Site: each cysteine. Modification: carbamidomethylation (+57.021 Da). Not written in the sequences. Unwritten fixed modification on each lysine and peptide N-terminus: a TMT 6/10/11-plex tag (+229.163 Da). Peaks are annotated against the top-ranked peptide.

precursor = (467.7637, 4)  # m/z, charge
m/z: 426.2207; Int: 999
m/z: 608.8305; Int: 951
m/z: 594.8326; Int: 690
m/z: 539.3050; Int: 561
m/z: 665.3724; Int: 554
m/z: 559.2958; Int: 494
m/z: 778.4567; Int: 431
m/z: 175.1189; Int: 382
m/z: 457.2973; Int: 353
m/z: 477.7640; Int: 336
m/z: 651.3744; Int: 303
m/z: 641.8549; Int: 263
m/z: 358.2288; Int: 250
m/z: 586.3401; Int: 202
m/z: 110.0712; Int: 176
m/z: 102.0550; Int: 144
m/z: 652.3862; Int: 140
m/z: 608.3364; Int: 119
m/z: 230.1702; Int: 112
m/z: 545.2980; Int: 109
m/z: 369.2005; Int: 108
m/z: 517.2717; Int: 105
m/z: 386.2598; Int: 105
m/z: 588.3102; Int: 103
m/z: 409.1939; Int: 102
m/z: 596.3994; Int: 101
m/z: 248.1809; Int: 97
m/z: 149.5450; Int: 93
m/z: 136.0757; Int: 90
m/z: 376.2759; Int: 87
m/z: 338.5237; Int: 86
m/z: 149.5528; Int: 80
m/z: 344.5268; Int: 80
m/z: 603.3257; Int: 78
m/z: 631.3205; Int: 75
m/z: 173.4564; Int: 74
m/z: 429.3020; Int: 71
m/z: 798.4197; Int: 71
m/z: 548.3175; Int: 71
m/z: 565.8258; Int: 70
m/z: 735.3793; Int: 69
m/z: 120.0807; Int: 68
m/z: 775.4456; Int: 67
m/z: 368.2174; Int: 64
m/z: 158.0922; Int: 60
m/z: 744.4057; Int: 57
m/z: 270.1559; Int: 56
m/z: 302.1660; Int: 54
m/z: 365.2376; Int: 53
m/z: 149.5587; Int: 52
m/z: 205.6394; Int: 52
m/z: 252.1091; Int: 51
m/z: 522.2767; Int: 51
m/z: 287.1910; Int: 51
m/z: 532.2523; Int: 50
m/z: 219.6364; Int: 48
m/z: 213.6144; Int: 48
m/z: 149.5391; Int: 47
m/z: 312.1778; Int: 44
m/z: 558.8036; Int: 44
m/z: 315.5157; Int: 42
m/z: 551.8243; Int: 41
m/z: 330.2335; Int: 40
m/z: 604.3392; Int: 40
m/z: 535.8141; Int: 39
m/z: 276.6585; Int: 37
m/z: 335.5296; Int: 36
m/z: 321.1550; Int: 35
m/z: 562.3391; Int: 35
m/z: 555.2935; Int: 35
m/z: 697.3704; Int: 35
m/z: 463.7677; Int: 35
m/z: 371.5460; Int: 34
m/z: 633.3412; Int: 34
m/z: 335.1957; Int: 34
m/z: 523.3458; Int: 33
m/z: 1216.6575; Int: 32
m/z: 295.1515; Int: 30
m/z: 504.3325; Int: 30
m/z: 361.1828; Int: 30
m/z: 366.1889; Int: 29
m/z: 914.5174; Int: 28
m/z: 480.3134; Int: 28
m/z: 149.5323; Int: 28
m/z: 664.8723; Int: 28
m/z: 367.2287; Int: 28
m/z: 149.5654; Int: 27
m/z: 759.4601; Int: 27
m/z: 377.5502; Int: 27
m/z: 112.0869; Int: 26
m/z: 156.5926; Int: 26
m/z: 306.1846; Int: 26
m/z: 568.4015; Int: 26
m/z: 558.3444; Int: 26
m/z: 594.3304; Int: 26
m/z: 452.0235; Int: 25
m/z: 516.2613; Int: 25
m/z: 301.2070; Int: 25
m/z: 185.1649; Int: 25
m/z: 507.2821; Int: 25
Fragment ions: y1 +R (175.1189); y2 +H (312.1778); y2++ (156.5926); y3 +G (369.2005); y4 +G (426.2207); y4++ (213.6144); y5 +L (539.3050); y5++ (270.1559); y6 +I (652.3862); y8 +YV (914.5174); y9++ +R (535.8141); y11++ +PD (641.8549); b1 +G (287.1910); b2 +A (358.2288); b3 +V (457.2973); b4 +E (586.3401); b6 +PD (798.4197); b7++ +R (477.7640); b8++ +Y (559.2958); b9 +V (1216.6575); b9++ (608.8305); b10++ +I (665.3724); y1-NH3 (158.0922); y2-NH3 (295.1515); y4-NH3 (409.1939); y5-NH3 (522.2767); y11-NH3++ (633.3412); y12-H2O++ (697.3704); a2 (330.2335); a3 (429.3020); a4 (558.3444); GGH internal (252.1091); PDRY internal (532.2523); PDRYV internal (631.3205); PDRYVI internal (744.4057); E immonium (102.0550); H immonium (110.0712); R-NH3 immonium (112.0869); Y immonium (136.0757); tag ion (230.1702)
Rank 1: GAVEPDRYVILGGHR
Est. probability: 99%
Lower-ranked matches: n/a
Modifications: only the fixed ones; Cleavages seen: 13 of 14; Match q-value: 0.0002; Neutral mass: 1867.026 Da

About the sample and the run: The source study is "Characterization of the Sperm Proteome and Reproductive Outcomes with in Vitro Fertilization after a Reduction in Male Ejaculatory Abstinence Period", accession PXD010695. The sample was obtained from Homo sapiens. Experimental condition: material: sperm from semen; clinical group: normal. Protease used: trypsin. Fragment spectra were generated by HCD and measured on Orbitrap Fusion.